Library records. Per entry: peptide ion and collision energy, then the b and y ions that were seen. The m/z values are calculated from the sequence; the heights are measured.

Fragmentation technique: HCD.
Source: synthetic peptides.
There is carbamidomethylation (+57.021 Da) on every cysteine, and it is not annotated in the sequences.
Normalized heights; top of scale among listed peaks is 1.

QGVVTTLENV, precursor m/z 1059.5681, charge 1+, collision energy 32
118.086 : 0.02 [y1]
186.087 : 0.20 [b2]
232.129 : 0.14 [y2]
285.156 : 1.00 [b3]
361.172 : 0.08 [y3]
384.224 : 0.31 [b4]
474.256 : 0.06 [y4]
485.272 : 0.14 [b5]
575.304 : 0.04 [y5]
586.320 : 0.12 [b6]
676.351 : 0.10 [y6]
699.404 : 0.08 [b7]
828.446 : 0.08 [b8]
942.489 : 0.06 [b9]

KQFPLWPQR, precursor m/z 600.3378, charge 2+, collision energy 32
175.119 : 0.06 [y1]
257.161 : 0.09 [b2]
303.178 : 0.01 [y2]
398.727 : 0.07 [y6++]
400.230 : 0.22 [y3]
404.229 : 0.17 [b3]
472.261 : 0.05 [y7++]
501.282 : 0.01 [b4]
536.290 : 0.01 [y8++]
586.310 : 0.10 [y4]
614.366 : 0.01 [b5]
699.394 : 0.07 [y5]
796.446 : 1.00 [y6]
800.445 : 0.04 [b6]
943.515 : 0.66 [y7]
1025.557 : 0.01 [b8]
1071.573 : 0.22 [y8]

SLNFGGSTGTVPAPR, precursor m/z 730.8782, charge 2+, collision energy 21
175.119 : 0.01 [y1]
201.123 : 0.10 [b2]
272.172 : 0.17 [y2]
315.166 : 0.31 [b3]
343.209 : 0.04 [y3]
440.262 : 1.00 [y4]
462.235 : 0.20 [b4]
500.265 : 0.01 [y11++]
519.256 : 0.08 [b5]
539.330 : 0.17 [y5]
573.799 : 0.08 [y12++]
576.278 : 0.04 [b6]
630.820 : 0.44 [y13++]
640.378 : 0.07 [y6]
663.310 : 0.05 [b7]
687.362 : 0.02 [y14++]
697.399 : 0.27 [y7]
764.357 : 0.04 [b8]
798.447 : 0.21 [y8]
821.379 : 0.04 [b9]
885.479 : 0.13 [y9]
922.427 : 0.05 [b10]
942.500 : 0.25 [y10]
999.522 : 0.68 [y11]
1021.495 : 0.17 [b11]
1118.548 : 0.01 [b12]
1146.590 : 0.25 [y12]
1189.585 : 0.05 [b13]
1260.633 : 0.08 [y13]

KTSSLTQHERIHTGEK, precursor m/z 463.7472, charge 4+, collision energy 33
147.113 : 0.37 [y1]
230.150 : 0.04 [b2]
276.155 : 0.05 [y2]
317.182 : 0.03 [b3]
333.177 : 0.22 [y3]
369.528 : 0.16 [y9+++]
404.214 : 0.11 [b4]
420.738 : 0.09 [y7++]
434.225 : 0.44 [y4]
445.897 : 0.07 [y11+++]
483.592 : 0.13 [y12+++]
485.259 : 0.33 [y8++]
507.271 : 0.10 [b13+++]
512.602 : 0.11 [y13+++]
517.298 : 0.17 [b5]
526.278 : 0.05 [b14+++]
541.613 : 0.27 [y14+++]
553.789 : 0.86 [y9++]
569.292 : 0.13 [b15+++]
571.283 : 0.09 [y5]
575.296 : 0.21 [y15+++]
617.818 : 0.37 [y10++]
668.342 : 1.00 [y11++]
684.367 : 0.04 [y6]
724.884 : 0.59 [y12++]
746.404 : 0.06 [b7]
760.402 : 0.12 [b13++]
768.400 : 0.92 [y13++]
811.916 : 0.36 [y14++]
840.469 : 0.05 [y7]
969.511 : 0.04 [y8]
1106.570 : 0.08 [y9]

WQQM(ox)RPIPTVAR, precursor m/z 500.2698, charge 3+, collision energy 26
175.119 : 0.06 [y1]
272.166 : 0.17 [y5++]
315.145 : 0.16 [b2]
345.224 : 0.01 [y3]
373.674 : 0.04 [b5++]
422.200 : 0.02 [b6++]
443.204 : 0.02 [b3]
446.272 : 0.05 [y4]
455.285 : 0.04 [y8++]
478.742 : 0.10 [b7++]
528.803 : 0.12 [y9++]
543.325 : 0.55 [y5]
592.832 : 1.00 [y10++]
656.861 : 0.73 [y11++]
753.462 : 0.07 [y7]
956.477 : 0.05 [b7]

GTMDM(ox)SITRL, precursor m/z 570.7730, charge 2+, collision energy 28
132.102 : 0.05 [y1]
159.076 : 0.20 [b2]
288.203 : 0.21 [y2]
368.705 : 0.07 [y6++]
389.251 : 0.53 [y3]
405.144 : 0.07 [b4]
491.738 : 0.11 [y8++]
502.335 : 0.35 [y4]
505.226 : 0.09 [b9++]
542.262 : 0.03 [y9++]
589.367 : 0.98 [y5]
736.402 : 0.51 [y6]
851.429 : 1.00 [y7]
982.470 : 0.35 [y8]

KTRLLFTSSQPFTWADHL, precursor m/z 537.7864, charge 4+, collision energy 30
132.102 : 0.17 [y1]
269.161 : 0.16 [y2]
321.156 : 0.03 [y5++]
371.680 : 0.05 [y6++]
380.247 : 0.03 [b6++]
384.188 : 0.09 [y3]
430.771 : 0.04 [b7++]
455.225 : 0.20 [y4]
474.287 : 0.11 [b8++]
493.740 : 0.17 [y8++]
503.280 : 0.11 [b13+++]
517.803 : 0.27 [b9++]
581.833 : 1.00 [b10++]
612.419 : 0.04 [b5]
630.359 : 0.08 [b11++]
641.304 : 0.32 [y5]
703.893 : 0.08 [b12++]
742.352 : 0.52 [y6]
759.488 : 0.04 [b6]
889.420 : 0.07 [y7]
986.473 : 0.09 [y8]
1034.599 : 0.03 [b9]

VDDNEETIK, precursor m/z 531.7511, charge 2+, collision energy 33
147.113 : 0.14 [y1]
215.103 : 0.23 [b2]
260.197 : 0.08 [y2]
330.130 : 0.04 [b3]
361.245 : 0.14 [y3]
490.287 : 0.12 [y4]
573.215 : 0.01 [b5]
619.330 : 0.10 [y5]
733.373 : 0.20 [y6]
848.400 : 0.60 [y7]
963.427 : 1.00 [y8]

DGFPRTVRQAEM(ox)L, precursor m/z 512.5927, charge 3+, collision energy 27
132.102 : 0.42 [y1]
173.056 : 0.04 [b2]
279.137 : 0.07 [y2]
320.124 : 0.05 [b3]
387.201 : 0.01 [b7++]
465.251 : 0.02 [b8++]
529.281 : 0.02 [b9++]
560.301 : 0.01 [y9++]
564.799 : 0.08 [b10++]
608.827 : 0.38 [y10++]
629.320 : 1.00 [b11++]
682.361 : 0.08 [y11++]
702.838 : 0.93 [b12++]
710.872 : 0.03 [y12++]